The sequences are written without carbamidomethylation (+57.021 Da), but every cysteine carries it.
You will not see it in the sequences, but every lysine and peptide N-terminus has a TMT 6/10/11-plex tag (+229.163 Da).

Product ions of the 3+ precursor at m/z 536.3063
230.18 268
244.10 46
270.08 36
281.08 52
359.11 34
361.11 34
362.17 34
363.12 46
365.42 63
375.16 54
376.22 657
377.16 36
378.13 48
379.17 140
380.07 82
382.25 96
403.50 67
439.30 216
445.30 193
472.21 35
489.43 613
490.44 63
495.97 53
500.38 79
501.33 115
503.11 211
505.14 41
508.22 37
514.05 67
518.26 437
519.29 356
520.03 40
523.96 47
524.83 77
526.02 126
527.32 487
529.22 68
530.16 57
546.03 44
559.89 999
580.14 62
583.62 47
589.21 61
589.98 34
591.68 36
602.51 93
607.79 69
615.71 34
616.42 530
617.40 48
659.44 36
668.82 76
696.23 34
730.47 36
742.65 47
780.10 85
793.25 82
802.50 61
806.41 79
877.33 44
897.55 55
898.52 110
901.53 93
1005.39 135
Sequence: DAQMMAQILK (prob. 99%)
Error: -1.1 ppm | Matched intensity: 50% | Bonds covered: 5 of 9 | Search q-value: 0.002 | Organism: Homo sapiens | Observed mass: 1605.897 Da | Order taken from the database: D1-M5
Labelled peaks:
230.18 268 none
244.10 46 none
270.08 36 none
281.08 52 none
359.11 34 none
361.11 34 none
362.17 34 none
363.12 46 none
365.42 63 none
375.16 54 none
376.22 657 y1
377.16 36 y1 isotope
378.13 48 none
379.17 140 none
380.07 82 none
382.25 96 none
403.50 67 none
439.30 216 b6^2
445.30 193 none
472.21 35 none
489.43 613 y2
490.44 63 y2 isotope
495.97 53 none
500.38 79 none
501.33 115 none
503.11 211 b7^2
505.14 41 none
508.22 37 none
514.05 67 none
518.26 437 none
519.29 356 none
520.03 40 none
523.96 47 none
524.83 77 none
526.02 126 none
527.32 487 b3-17
529.22 68 none
530.16 57 none
546.03 44 none
559.89 999 b8^2
580.14 62 none
583.62 47 none
589.21 61 none
589.98 34 none
591.68 36 none
602.51 93 y3
607.79 69 none
615.71 34 none
616.42 530 b9^2
617.40 48 none
659.44 36 none
668.82 76 none
696.23 34 none
730.47 36 y4
742.65 47 none
780.10 85 none
793.25 82 none
802.50 61 none
806.41 79 b5
877.33 44 none
897.55 55 none
898.52 110 none
901.53 93 none
1005.39 135 b7

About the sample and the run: Sample species: Homo sapiens. Experimental condition: fraction: 17. Enzyme used for proteolysis: trypsin. Data were collected with CID fragmentation on Orbitrap Fusion Lumos. Expect fragment mass errors of up to 0.5 m/z.